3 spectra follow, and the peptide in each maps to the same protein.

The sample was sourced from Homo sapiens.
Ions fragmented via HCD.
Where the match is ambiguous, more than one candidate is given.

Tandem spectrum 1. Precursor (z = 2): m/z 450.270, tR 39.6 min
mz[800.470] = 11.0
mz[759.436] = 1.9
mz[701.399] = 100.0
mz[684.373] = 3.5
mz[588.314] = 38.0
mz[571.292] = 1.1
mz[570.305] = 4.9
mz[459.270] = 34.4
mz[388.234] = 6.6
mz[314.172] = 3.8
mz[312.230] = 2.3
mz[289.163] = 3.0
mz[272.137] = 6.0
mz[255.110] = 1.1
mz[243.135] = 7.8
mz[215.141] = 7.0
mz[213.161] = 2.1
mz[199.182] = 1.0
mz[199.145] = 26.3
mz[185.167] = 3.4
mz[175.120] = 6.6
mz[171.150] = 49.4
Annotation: 701.399 is y6; 171.150 is a2; 588.314 is y5; 459.270 is y4; 199.145 is b2; 800.470 is y7; 243.135 is internal-LE; 215.141 is internal-LE-CO; 175.120 is y1; 388.234 is y3; 272.137 is y2-NH3; 570.305 is y5-H2O; 314.172 is internal-LEA; 684.373 is y6-NH3; 185.167 is internal-VL-CO; 289.163 is y2; 312.230 is b3; 213.161 is internal-VL; 571.292 is y5-NH3
Top candidate: VVLEAVNR (90%)

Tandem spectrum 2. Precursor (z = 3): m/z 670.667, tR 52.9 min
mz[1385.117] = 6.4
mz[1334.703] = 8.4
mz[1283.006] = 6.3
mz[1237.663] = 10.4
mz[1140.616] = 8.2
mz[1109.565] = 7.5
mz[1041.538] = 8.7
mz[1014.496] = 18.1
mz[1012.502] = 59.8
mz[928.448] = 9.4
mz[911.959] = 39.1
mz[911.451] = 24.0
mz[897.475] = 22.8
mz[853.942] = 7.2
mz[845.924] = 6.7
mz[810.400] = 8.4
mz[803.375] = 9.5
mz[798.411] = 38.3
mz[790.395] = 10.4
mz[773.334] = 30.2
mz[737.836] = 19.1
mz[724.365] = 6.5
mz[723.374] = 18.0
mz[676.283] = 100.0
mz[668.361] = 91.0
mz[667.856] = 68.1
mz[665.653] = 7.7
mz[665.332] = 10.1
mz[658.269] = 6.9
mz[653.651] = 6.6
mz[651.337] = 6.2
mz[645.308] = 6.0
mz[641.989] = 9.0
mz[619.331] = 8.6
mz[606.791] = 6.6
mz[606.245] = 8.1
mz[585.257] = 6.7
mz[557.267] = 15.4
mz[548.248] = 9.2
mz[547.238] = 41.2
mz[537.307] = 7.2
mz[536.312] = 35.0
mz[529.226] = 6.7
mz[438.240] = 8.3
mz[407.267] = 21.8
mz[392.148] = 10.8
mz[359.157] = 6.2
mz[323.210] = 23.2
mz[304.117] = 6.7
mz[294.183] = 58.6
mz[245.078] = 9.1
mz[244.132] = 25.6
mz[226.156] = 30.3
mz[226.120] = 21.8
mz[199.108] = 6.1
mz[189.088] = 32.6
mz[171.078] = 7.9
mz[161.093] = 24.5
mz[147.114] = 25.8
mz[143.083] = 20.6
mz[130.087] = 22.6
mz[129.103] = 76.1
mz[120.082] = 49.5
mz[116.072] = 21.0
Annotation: 676.283 is b6; 668.361 is y11 2+ 13C; 129.103 is y1-H2O; 667.856 is y11 2+; 1012.502 is y8; 294.183 is y2; 120.082 is imm(F); 547.238 is b5; 911.959 is y15 2+ 13C; 798.411 is y6; 536.312 is y4; 189.088 is b2; 226.156 is internal-PK; 773.334 is b7; 147.114 is y1; 244.132 is internal-DK; 161.093 is a2; 911.451 is y15 2+; 323.210 is internal-PPK; 897.475 is y7; 130.087 is y1-NH3; 407.267 is y3; 737.836 is b13 2+; 723.374 is y12-H2O 2+; 557.267 is b10 2+; 392.148 is internal-FDE; 1237.663 is y10; 548.248 is b10-H2O 2+; 245.078 is internal-DE; 619.331 is y10 2+; 1334.703 is y11; 438.240 is internal-PPKD; 1140.616 is y9; 171.078 is b2-H2O; 537.307 is internal-PPKDV; 853.942 is y14 2+; 658.269 is b6-H2O; 304.117 is b3; 529.226 is b5-H2O; 606.791 is b11 2+; 359.157 is internal-DKD; 651.337 is y5
Top candidate: STDKDEPPKDVFDELFK (99%)

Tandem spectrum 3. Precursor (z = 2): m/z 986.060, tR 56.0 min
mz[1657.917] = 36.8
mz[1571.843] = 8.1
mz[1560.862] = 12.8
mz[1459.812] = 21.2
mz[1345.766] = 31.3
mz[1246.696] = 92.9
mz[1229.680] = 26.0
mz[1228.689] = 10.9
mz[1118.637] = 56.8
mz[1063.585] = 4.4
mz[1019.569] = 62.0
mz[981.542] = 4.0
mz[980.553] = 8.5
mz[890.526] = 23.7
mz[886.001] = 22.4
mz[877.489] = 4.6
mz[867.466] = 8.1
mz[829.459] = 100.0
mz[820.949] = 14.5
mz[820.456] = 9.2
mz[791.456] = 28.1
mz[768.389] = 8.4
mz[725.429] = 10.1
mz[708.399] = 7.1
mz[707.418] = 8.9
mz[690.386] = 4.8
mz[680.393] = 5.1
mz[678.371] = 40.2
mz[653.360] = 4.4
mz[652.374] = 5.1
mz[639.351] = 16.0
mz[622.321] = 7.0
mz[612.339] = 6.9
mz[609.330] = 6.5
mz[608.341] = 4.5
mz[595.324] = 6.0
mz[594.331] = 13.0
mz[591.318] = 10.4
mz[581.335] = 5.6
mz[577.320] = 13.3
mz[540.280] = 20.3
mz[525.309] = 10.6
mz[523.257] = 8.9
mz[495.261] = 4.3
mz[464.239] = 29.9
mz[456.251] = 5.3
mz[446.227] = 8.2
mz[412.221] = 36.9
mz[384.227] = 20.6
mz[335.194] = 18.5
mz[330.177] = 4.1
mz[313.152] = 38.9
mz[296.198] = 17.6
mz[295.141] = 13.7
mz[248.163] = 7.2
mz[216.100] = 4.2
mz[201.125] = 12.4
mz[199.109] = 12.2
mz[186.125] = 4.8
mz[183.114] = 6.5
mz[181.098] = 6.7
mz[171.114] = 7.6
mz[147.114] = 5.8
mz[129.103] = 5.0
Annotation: 829.459 is y15 2+; 1246.696 is y11; 1019.569 is y9; 1118.637 is y10; 678.371 is y6; 313.152 is internal-PTN; 412.221 is internal-PTNV; 1657.917 is y15; 1345.766 is y12; 464.239 is y4; 791.456 is y7; 1229.680 is y11-NH3; 890.526 is y8; 886.001 is y16 2+; 1459.812 is y13; 540.280 is internal-PTNVQ; 335.194 is y3; 296.198 is b3-H2O; 639.351 is internal-PTNVQV; 820.949 is y15-NH3 2+; 295.141 is internal-PTN-H2O; 577.320 is y5; 1560.862 is y14; 201.125 is b2; 199.109 is internal-PT; 1228.689 is y11-H2O; 725.429 is b7; 820.456 is y15-H2O 2+; 707.418 is b7-H2O; 446.227 is y4-H2O; 171.114 is internal-PT-CO; 248.163 is y2; 708.399 is b7-NH3; 181.098 is internal-PT-H2O; 609.330 is b6-NH3; 183.114 is b2-H2O; 147.114 is y1; 456.251 is internal-VQVE; 129.103 is y1-H2O; 877.489 is y16-NH3 2+; 608.341 is b6-H2O; 1063.585 is b10-H2O; 216.100 is internal-TN
Top candidate: LSLPTNVQVEVITIESTK (99%)

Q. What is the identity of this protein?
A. Gamma-parvin (PARVG, Q9HBI0).

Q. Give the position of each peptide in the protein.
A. VVLEAVNR (108-115), LSLPTNVQVEVITIESTK (154-171), STDKDEPPKDVFDELFK (187-203).

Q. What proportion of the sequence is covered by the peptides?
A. That is 43 of 331 residues, so 13%.